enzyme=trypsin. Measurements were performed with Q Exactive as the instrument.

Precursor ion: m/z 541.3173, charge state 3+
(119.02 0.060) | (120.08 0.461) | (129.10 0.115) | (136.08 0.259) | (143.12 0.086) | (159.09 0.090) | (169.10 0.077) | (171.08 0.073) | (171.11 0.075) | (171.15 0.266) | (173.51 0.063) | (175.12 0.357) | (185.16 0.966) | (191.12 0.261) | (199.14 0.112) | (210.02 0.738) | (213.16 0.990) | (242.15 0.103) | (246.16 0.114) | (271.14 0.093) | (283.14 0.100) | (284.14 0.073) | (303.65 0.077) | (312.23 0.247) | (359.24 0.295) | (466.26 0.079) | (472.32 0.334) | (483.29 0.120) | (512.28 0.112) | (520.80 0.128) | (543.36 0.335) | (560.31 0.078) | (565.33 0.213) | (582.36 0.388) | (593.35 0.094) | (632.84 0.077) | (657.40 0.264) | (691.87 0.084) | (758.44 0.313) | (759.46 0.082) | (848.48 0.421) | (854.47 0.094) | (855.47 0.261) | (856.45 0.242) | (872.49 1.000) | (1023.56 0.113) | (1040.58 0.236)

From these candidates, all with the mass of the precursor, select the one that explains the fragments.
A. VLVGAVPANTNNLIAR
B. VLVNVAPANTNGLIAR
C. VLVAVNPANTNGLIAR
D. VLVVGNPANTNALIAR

D (VLVVGNPANTNALIAR).

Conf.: confident
Peaks accounted for: 175.12 y1 +R; 246.16 y2 +A; 359.24 y3 +I; 472.32 y4 +L; 543.36 y5 +A; 657.40 y6 +N; 758.44 y7 +T; 872.49 y8 +N; 1040.58 y10 +PA; 520.80 y10^2+; 213.16 b2 +VL; 312.23 b3 +V; 582.36 b6 +VGN; 854.47 y8-H2O; 855.47 y8-NH3; 1023.56 y10-NH3; 512.28 y10-NH3^2+; 565.33 b6-NH3; 185.16 a2; 169.10 PA internal; 171.15 VV-CO internal; 199.14 VV internal; 271.14 VGN internal; 283.14 NPA internal